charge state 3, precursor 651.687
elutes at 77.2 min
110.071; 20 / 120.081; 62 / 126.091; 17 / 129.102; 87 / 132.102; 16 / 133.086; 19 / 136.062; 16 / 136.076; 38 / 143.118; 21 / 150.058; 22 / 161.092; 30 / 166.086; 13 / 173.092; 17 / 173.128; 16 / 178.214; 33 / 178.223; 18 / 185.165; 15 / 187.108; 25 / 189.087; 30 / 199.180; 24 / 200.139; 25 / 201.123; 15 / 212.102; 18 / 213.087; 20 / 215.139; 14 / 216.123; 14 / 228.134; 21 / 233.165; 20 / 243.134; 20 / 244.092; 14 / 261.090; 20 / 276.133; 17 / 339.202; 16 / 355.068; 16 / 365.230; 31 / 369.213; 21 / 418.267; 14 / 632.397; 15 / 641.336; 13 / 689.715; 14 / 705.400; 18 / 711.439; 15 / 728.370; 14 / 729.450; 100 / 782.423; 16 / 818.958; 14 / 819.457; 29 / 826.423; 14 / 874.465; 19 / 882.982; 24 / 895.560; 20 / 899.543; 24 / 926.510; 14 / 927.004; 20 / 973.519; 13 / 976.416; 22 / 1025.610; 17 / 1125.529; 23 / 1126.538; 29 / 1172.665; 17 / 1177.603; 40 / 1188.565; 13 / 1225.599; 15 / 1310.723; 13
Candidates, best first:
1. TSQDVLHSWAVPTLGLKT (prob. 99%)
Molecular formula: C88H141N23O27; Neutral mass: 1952.039 Da; Order not shown by the fragments: D4-H7, S8-W9, T13-L14, G15-T18
Annotated peaks: 110.071: imm H | 161.092: a2 | 189.087: b2 | 201.123: y4-NH3^2 | 365.230: y7^2 | 369.213: internal AVPT | 418.267: y4 | 632.397: y6 | 711.439: y7-H2O | 729.450: y7 | 818.958: y15^2 | 874.465: y16-NH3^2 | 882.982: y16^2 | 899.543: y9 | 926.510: y17^2 | 927.004: y17^2 iso1 | 1125.529: b10 | 1126.538: b10 iso1 | 1172.665: y11

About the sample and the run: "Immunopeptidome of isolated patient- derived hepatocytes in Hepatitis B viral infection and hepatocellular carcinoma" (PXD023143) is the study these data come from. Sample species: Homo sapiens. Sample details: extract: HLA-I bound peptides (immunoprecipitation). Digestion: none; peptides measured without protease treatment. Instrument used: Orbitrap Fusion Lumos. Fragmentation used: HCD.